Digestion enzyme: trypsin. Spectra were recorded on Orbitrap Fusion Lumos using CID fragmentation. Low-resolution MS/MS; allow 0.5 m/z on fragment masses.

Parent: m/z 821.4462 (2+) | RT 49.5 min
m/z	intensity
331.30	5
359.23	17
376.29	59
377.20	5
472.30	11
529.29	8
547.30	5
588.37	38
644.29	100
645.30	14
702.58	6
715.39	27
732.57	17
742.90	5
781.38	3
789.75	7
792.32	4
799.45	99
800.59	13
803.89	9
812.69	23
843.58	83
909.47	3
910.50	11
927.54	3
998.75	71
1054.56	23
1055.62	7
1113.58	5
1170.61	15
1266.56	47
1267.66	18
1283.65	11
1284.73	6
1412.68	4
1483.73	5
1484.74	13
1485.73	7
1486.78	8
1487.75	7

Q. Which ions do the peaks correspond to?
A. 331.30 a1, 359.23 b1, 376.29 y1, 377.20 y1 M+1, 472.30 b2, 529.29 b3, 588.37 y3, 644.29 b4, 645.30 b4 M+1, 702.58 y4, 715.39 b5, 781.38 y5-H2O, 799.45 y5, 800.59 y5 M+1, 812.69 p-H2O(2+), 843.58 b6, 909.47 y6-H2O, 910.50 y6-NH3, 927.54 y6, 998.75 y7, 1054.56 b8, 1055.62 b8 M+1, 1113.58 y8, 1170.61 y9, 1266.56 b10, 1267.66 b10 M+1, 1283.65 y10, 1284.73 y10 M+1

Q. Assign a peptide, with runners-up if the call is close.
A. (tmt)-ELGDAQPNPDK(tmt)
Probability correct: 0.99